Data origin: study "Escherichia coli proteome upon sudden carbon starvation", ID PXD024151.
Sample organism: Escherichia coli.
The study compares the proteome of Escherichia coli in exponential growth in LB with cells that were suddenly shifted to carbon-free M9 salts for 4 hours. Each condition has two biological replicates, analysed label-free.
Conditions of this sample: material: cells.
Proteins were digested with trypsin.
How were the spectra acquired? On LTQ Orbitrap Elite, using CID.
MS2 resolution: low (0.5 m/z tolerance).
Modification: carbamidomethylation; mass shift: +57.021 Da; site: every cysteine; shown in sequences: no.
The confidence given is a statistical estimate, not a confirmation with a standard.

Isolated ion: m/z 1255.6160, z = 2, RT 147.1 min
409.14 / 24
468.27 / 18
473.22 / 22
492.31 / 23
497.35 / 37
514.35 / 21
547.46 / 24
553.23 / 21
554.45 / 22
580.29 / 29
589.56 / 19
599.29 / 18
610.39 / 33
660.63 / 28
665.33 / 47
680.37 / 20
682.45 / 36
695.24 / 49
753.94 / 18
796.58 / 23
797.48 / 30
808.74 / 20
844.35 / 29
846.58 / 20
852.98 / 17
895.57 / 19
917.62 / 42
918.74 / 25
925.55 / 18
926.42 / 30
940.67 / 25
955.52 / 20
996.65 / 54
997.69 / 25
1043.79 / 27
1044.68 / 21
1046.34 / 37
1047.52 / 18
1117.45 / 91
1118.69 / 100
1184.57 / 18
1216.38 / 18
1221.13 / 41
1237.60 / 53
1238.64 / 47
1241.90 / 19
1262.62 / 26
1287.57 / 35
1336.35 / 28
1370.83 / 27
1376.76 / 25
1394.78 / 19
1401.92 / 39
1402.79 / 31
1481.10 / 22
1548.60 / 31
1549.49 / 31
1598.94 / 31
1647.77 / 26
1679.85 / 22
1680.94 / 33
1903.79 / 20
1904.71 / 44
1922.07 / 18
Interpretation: MDLTQLEMFNAVAEAGSITQAAAK (90%)
PTMs: none
Molecular formula: C107H176N28O37S2
Bonds covered: 9 of 23
Organism: Escherichia coli
Neutral mass: 2509.217 Da
Order taken from the database: M1-E7, G16-K24
Peak labels: 1117.45 y12 | 917.62 y10 | 1401.92 y15 | 1046.34 y11 | 1287.57 y14 | 1402.79 y15 iso1 | 1549.49 y16 iso1 | 1548.60 y16 | 1647.77 b15-NH3 | 918.74 y10 iso1 | 1679.85 y17 | 1903.79 b18-H2O or y19-H2O | 846.58 y9 | 1922.07 y19 or b18 | 1047.52 y11 iso1 | 1216.38 y13